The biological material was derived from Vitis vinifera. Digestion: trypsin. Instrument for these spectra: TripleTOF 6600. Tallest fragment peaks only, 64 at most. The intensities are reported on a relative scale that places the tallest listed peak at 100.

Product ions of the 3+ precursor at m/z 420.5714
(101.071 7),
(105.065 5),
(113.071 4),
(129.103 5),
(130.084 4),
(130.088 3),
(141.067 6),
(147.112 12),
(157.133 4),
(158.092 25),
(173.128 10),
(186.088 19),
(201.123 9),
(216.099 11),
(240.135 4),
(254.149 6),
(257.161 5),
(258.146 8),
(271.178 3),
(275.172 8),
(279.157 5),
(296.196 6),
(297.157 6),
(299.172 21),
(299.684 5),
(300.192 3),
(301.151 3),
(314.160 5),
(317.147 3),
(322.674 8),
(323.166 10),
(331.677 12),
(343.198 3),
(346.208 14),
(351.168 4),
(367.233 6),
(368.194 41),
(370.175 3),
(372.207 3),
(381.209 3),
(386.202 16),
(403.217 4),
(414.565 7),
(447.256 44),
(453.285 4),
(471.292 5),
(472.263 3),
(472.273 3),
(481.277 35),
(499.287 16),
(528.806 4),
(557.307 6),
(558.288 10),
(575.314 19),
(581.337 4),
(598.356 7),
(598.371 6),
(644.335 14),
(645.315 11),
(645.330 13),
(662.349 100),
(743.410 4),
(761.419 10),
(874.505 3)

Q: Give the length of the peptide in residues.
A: 12 residues in total.

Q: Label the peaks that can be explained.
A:
147.11  y1
275.17  y2
346.21  y3
447.26  y4
575.31  y5
662.35  y6
331.68  y6^2
761.42  y7
381.21  y7^2
874.51  y8
481.28  y9^2
186.09  b2
299.17  b3
386.20  b4
499.29  b5
598.36  b6
129.10  y1-H2O
130.09  y1-NH3
257.16  y2-H2O
258.15  y2-NH3
557.31  y5-H2O
558.29  y5-NH3
279.16  y5-H2O^2
644.34  y6-H2O
645.32  y6-NH3
322.67  y6-H2O^2
323.17  y6-NH3^2
743.41  y7-H2O
372.21  y7-H2O^2
472.26  y9-H2O^2
528.81  y10-H2O^2
368.19  b4-H2O
581.34  b6-NH3
158.09  a2
271.18  a3
471.29  a5
414.57  prec-H2O^3
173.13  int. LS-CO
201.12  int. LS
216.10  int. SQ
300.19  int. SLV
301.15  int. QTA
317.15  int. SQT
101.07  immonium Q

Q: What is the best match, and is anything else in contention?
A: NALSLVSQTAQK (confident, 99%)

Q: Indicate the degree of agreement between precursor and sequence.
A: theoretical_mz=420.5700; error=+3.4 ppm.